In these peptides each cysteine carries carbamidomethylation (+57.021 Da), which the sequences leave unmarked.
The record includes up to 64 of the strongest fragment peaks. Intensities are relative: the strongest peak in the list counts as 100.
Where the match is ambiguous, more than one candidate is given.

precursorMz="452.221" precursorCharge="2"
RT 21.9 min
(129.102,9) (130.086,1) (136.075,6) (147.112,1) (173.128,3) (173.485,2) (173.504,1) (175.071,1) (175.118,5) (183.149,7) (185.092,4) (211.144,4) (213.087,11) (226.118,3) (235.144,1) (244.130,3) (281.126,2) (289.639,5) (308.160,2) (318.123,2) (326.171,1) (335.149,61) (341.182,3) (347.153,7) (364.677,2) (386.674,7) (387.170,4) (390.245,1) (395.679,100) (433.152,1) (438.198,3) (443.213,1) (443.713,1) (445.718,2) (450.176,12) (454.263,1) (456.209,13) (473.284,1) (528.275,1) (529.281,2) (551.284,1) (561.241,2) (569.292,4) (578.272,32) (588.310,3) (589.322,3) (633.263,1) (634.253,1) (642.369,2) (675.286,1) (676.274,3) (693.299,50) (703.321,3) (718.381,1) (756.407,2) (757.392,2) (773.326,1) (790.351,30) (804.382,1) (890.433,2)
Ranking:
1) LPKDDCR (75%)
Peak assignments:
(129.102,9)(?) (130.086,1)(?) (136.075,6)(?) (147.112,1)(?) (173.128,3)(?) (173.485,2)(?) (173.504,1)(?) (175.071,1)(?) (175.118,5)(y1) (183.149,7)(a2) (185.092,4)(?) (211.144,4)(b2) (213.087,11)(?) (226.118,3)(?) (235.144,1)(?) (244.130,3)(KD internal) (281.126,2)(?) (289.639,5)(?) (308.160,2)(?) (318.123,2)(y2-NH3) (326.171,1)(?) (335.149,61)(y2) (341.182,3)(PKD internal) (347.153,7)(y5^2) (364.677,2)(?) (386.674,7)(y6-H2O^2) (387.170,4)(y6-NH3^2) (390.245,1)(?) (395.679,100)(y6^2) (433.152,1)(y3-NH3) (438.198,3)(?) (443.213,1)(parent-H2O^2) (443.713,1)(parent-H2O^2 M+1) (445.718,2)(?) (450.176,12)(y3) (454.263,1)(b4) (456.209,13)(PKDD internal) (473.284,1)(?) (528.275,1)(?) (529.281,2)(?) (551.284,1)(b5-H2O) (561.241,2)(?) (569.292,4)(b5) (578.272,32)(?) (588.310,3)(?) (589.322,3)(?) (633.263,1)(?) (634.253,1)(?) (642.369,2)(?) (675.286,1)(y5-H2O) (676.274,3)(y5-NH3) (693.299,50)(y5) (703.321,3)(?) (718.381,1)(?) (756.407,2)(?) (757.392,2)(?) (773.326,1)(y6-NH3) (790.351,30)(y6) (804.382,1)(?) (890.433,2)(?)

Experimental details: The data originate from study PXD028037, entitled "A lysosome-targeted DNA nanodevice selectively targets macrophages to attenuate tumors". Sample origin: Mus musculus. The study asks why tumor-associated macrophages cross-present antigens poorly, linking this to hyperactive lysosomal cysteine protease activity, and tests a lysosome-targeted DNA nanodevice (E64-DNA) that inhibits these proteases in mouse tumor models. Proteomics compared whole-cell lysates of M1 and M2 bone marrow-derived macrophages and sorted M1-like and M2-like tumor-associated macrophages. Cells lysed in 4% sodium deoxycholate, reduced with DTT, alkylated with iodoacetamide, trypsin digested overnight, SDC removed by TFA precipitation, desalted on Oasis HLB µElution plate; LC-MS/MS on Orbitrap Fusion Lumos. Protease used: trypsin. Fragmentation: HCD; instrument: Orbitrap Fusion Lumos.